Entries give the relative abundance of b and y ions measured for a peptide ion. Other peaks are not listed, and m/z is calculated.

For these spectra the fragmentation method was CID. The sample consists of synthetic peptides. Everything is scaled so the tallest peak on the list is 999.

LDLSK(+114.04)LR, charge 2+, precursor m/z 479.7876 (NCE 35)
175.119 (40) "y1"; 229.118 (10) "b2"
288.203 (999) "y2"; 423.246 (130) "y6²⁺"
617.373 (10) "y4"; 671.372 (639) "b5"
730.457 (20) "y5"; 784.456 (20) "b6"

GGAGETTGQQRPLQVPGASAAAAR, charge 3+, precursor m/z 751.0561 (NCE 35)
372.151 (20) "b5"; 386.209 (150) "y9²⁺"
388.230 (10) "y4"; 435.743 (10) "y10²⁺"
459.267 (10) "y5"; 473.199 (20) "b6"
522.247 (30) "b11²⁺"; 546.299 (40) "y6"
556.315 (50) "y12²⁺"; 574.247 (30) "b7"
604.841 (90) "y13²⁺"; 617.337 (20) "y7"
627.315 (50) "b13²⁺"; 631.268 (10) "b8"
674.358 (100) "y8"; 682.891 (160) "y14²⁺"
691.345 (180) "b14²⁺"; 740.879 (669) "b15²⁺"
771.411 (999) "y9"; 789.405 (30) "b16²⁺"
810.950 (90) "y16²⁺"; 817.916 (10) "b17²⁺"
839.461 (360) "y17²⁺"; 853.434 (30) "b18²⁺"
870.479 (110) "y10"; 887.385 (30) "b10"
889.985 (320) "y18²⁺"; 896.950 (10) "b19²⁺"
932.469 (30) "b20²⁺"; 940.508 (390) "y19²⁺"
998.538 (30) "y11"; 1005.030 (60) "y20²⁺"
1033.541 (30) "y21²⁺"; 1043.486 (70) "b11"
1208.675 (40) "y13"; 1253.623 (10) "b13"
1480.750 (50) "b15"

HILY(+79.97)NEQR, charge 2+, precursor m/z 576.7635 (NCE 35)
175.119 (10) "y1"; 251.150 (260) "b2"
303.178 (120) "y2"; 364.234 (30) "b3"
432.220 (10) "y3"; 508.234 (70) "y7²⁺"
546.263 (70) "y4"; 607.264 (20) "b4"
721.307 (10) "b5"; 789.293 (190) "y5"
850.349 (150) "b6"; 902.377 (999) "y6"
978.408 (30) "b7"; 1015.461 (140) "y7"

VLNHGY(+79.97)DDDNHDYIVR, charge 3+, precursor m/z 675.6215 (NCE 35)
213.160 (65) "b2"; 274.187 (52) "y2"
275.671 (26) "y4²⁺"; 327.203 (52) "b3"
387.271 (104) "y3"; 401.714 (298) "y6²⁺"
440.173 (26) "b7²⁺"; 458.735 (753) "y7²⁺"
464.262 (117) "b4"; 497.687 (52) "b8²⁺"
516.249 (623) "y8²⁺"; 521.283 (26) "b5"
550.335 (480) "y4"; 555.200 (65) "b9²⁺"
573.762 (713) "y9²⁺"; 612.222 (91) "b10²⁺"
631.276 (298) "y10²⁺"; 665.362 (610) "y5"
680.751 (39) "b11²⁺"; 738.265 (350) "b12²⁺"
752.791 (52) "y11²⁺"; 764.313 (52) "b6"
781.301 (999) "y12²⁺"; 802.421 (156) "y6"
819.796 (208) "b13²⁺"; 849.831 (428) "y13²⁺"
876.339 (234) "b14²⁺"; 879.340 (324) "b7"
906.852 (454) "y14²⁺"; 916.464 (117) "y7"
925.873 (195) "b15²⁺"; 963.394 (39) "y15²⁺"
994.367 (389) "b8"; 1031.490 (26) "y8"
1109.394 (402) "b9"; 1146.517 (26) "y9"
1223.437 (117) "b10"; 1561.595 (13) "y12"

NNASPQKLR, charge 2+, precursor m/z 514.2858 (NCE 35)
175.119 (120) "y1"; 229.093 (420) "b2"
272.682 (20) "y4²⁺"; 288.203 (190) "y2"
300.130 (350) "b3"; 321.208 (60) "y5²⁺"
364.724 (50) "y6²⁺"; 387.162 (130) "b4"
400.243 (100) "y7²⁺"; 416.298 (90) "y3"
427.230 (110) "b8²⁺"; 457.264 (390) "y8²⁺"
544.357 (20) "y4"; 612.274 (30) "b6"
641.409 (999) "y5"; 728.441 (769) "y6"
740.369 (30) "b7"; 799.478 (390) "y7"
853.453 (100) "b8"

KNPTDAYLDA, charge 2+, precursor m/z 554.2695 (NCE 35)
205.082 (240) "y2"; 243.145 (60) "b2"
318.166 (130) "y3"; 395.690 (60) "b7²⁺"
441.246 (80) "b4"; 452.232 (330) "b8²⁺"
481.229 (110) "y4"; 509.746 (999) "b9²⁺"
627.310 (180) "b6"; 667.293 (40) "y6"
790.373 (589) "b7"; 865.394 (140) "y8"
903.457 (889) "b8"; 1018.484 (50) "b9"

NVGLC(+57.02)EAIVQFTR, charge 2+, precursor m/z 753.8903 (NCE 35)
214.119 (30) "b2"; 271.140 (130) "b3"
276.167 (100) "y2"; 384.224 (120) "b4"
423.235 (430) "y3"; 544.255 (90) "b5"
551.294 (929) "y4"; 562.282 (60) "y9²⁺"
618.824 (30) "y10²⁺"; 647.335 (180) "y11²⁺"
650.362 (999) "y5"; 673.297 (120) "b6"
696.869 (220) "y12²⁺"; 744.334 (260) "b7"
763.446 (330) "y6"; 834.483 (350) "y7"
857.419 (350) "b8"; 956.487 (330) "b9"
963.526 (340) "y8"; 1084.546 (240) "b10"
1123.556 (709) "y9"; 1231.614 (110) "b11"
1236.641 (110) "y10"; 1293.662 (639) "y11"
1332.662 (100) "b12"

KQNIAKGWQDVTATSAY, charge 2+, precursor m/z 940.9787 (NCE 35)
340.150 (10) "y3"; 371.204 (50) "b3"
441.198 (50) "y4"; 463.764 (40) "b8²⁺"
484.288 (70) "b4"; 512.235 (50) "y5"
527.793 (230) "b9²⁺"; 555.325 (130) "b5"
585.307 (50) "b10²⁺"; 613.283 (100) "y6"
634.841 (40) "b11²⁺"; 663.820 (30) "y12²⁺"
683.420 (280) "b6"; 685.365 (80) "b12²⁺"
699.338 (80) "y13²⁺"; 712.351 (120) "y7"
720.883 (160) "b13²⁺"; 740.441 (100) "b7"
755.880 (60) "y14²⁺"; 771.407 (400) "b14²⁺"
814.923 (170) "b15²⁺"; 827.378 (80) "y8"
850.442 (999) "b16²⁺"; 876.931 (509) "y16²⁺"
926.521 (140) "b8"; 955.437 (20) "y9"
1054.579 (150) "b9"; 1141.516 (30) "y10"
1169.606 (220) "b10"; 1198.537 (80) "y11"
1268.675 (390) "b11"; 1326.632 (90) "y12"
1369.722 (120) "b12"; 1397.670 (100) "y13"
1440.759 (150) "b13"; 1510.754 (20) "y14"
1541.807 (30) "b14"; 1624.797 (40) "y15"